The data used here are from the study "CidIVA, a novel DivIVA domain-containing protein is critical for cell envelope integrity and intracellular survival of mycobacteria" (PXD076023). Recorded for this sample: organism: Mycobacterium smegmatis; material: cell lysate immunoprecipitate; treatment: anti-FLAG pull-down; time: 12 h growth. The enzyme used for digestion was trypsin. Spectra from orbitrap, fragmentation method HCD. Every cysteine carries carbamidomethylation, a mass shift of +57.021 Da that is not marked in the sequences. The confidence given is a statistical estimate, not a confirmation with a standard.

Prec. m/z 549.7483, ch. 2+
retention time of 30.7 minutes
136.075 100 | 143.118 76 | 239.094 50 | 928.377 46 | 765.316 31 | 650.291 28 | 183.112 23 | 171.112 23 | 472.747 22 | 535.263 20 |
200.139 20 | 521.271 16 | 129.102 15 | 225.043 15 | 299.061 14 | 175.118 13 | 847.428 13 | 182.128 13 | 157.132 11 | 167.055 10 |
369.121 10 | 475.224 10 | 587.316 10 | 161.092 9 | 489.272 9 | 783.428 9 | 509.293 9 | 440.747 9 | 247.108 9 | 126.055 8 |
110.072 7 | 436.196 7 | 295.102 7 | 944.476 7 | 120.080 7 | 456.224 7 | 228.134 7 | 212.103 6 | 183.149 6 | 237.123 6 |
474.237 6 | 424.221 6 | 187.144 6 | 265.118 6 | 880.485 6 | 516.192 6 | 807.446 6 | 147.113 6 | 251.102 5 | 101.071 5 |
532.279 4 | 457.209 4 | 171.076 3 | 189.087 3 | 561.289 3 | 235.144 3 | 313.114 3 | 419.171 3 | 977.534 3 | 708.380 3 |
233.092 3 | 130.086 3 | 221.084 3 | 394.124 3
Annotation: y1 (175.118) | y3 (436.196) | y4 (535.263) | y5 (650.291) | y6 (765.316) | y7 (928.377) | b2 (171.112) | y3-NH3 (419.171) | a2 (143.118) | int(YDD) (394.124) | imm Y (136.075)
Candidate: AVYDDVCTR (confidence 0.99)
Calculated mass: 1097.4812 Da; Precursor mass error: +0.8 ppm; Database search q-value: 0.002